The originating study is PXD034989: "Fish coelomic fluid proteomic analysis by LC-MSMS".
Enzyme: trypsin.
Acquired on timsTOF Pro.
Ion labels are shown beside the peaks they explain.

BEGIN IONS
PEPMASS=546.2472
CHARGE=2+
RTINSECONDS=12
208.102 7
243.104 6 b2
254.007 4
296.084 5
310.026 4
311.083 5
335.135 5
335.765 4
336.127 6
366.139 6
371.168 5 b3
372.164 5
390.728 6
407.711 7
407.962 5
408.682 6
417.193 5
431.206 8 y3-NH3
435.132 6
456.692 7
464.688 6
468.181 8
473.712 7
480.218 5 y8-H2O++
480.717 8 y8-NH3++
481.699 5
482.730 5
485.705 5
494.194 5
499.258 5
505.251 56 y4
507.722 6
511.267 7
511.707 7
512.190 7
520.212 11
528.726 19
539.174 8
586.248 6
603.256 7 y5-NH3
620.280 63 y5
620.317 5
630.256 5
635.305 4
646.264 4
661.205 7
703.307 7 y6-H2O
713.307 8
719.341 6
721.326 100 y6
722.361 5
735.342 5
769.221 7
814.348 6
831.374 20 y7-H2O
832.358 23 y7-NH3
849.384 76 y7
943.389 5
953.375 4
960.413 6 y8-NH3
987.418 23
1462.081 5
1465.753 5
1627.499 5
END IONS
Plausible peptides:
  NQQTDGC(+57.02)IR (almost certain, 99%)
PTMs: carbamidomethylation on C7
Formula: C41H70N16O17S
Theoretical neutral mass: 1090.4826 Da
Explained intensity: 55%
Cleavages seen: 4 of 8
Measured neutral mass: 1090.480 Da
Stretches of unproven order: N1-Q2, G6-R9